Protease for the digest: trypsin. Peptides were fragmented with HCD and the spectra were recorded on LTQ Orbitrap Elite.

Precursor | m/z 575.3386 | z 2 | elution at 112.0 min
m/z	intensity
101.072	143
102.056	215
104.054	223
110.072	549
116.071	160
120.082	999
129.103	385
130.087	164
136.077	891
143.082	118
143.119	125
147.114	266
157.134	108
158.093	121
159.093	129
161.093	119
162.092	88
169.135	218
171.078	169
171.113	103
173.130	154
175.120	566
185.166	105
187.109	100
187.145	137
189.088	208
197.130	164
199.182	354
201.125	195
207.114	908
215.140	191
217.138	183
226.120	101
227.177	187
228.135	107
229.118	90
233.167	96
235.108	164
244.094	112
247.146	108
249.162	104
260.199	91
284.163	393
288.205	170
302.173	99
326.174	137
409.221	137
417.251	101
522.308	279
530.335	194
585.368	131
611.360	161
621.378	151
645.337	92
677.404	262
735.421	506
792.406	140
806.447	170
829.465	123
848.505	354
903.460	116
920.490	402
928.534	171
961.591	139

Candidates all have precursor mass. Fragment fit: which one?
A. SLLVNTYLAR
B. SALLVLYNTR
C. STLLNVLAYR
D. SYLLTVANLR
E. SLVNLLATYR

Answer: C

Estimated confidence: very strong
Marked peaks:
immonium Y: 136.08
y1-NH3: 158.09
a2: 161.09
b2-H2O: 171.08
y1: 175.12
b2: 189.09
b3-H2O: 284.16
b3: 302.17
y3: 409.22
y4: 522.31
y5: 621.38
y6: 735.42
y7: 848.51
y8: 961.59